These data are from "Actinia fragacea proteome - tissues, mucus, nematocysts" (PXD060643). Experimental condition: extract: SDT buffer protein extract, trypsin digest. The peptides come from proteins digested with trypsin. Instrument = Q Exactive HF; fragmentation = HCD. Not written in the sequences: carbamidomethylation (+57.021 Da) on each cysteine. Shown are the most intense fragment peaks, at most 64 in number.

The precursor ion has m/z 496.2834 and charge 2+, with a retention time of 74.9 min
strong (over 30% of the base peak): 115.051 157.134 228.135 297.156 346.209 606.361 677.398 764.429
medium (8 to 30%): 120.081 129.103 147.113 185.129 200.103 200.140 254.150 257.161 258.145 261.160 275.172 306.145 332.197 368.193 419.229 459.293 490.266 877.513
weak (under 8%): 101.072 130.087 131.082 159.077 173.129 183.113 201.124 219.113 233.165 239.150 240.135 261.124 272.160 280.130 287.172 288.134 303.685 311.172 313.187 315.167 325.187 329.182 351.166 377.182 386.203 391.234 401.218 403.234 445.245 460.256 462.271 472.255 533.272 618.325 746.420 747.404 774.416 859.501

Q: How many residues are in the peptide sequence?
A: Number of residues: 9.

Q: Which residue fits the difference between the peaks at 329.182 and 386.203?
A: The two peaks differ by 57.021; this matches glycine (G), residue mass 57.021.

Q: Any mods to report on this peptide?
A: Negative.

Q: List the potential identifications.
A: NITGFLQAK 99%

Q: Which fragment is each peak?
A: 147.113 [y1] | 346.209 [y3] | 459.293 [y4] | 606.361 [y5] | 303.685 [y5(2+)] | 332.197 [y6(2+)] | 764.429 [y7] | 877.513 [y8] | 228.135 [b2] | 329.182 [b3] | 386.203 [b4] | 533.272 [b5] | 774.416 [b7] | 129.103 [y1-H2O] | 130.087 [y1-NH3] | 201.124 [y2-NH3] | 746.420 [y7-H2O] | 747.404 [y7-NH3] | 859.501 [y8-H2O] | 311.172 [b3-H2O] | 368.193 [b4-H2O] | 200.140 [a2] | 131.082 [internal-TG-CO] | 159.077 [internal-TG] | 200.103 [internal-QA] | 233.165 [internal-FL-CO] | 254.150 [internal-ITG-H2O] | 261.160 [internal-FL] | 272.160 [internal-ITG] | 288.134 [internal-TGF-H2O] | 306.145 [internal-TGF] | 313.187 [internal-LQA] | 419.229 [internal-ITGF] | 460.256 [internal-FLQA] | 101.072 [immonium Q] | 120.081 [immonium F]

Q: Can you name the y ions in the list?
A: y1, y3, y4, y5, y6, y7 and y8.

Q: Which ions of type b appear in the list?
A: b2, b3, b4, b5 and b7.

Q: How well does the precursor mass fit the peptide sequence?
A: The calculated m/z comes out at 496.2822, for an error of +2.4 ppm.

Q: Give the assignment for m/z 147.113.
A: m/z 147.113 represents y1, namely the last residue (K), charge 1+.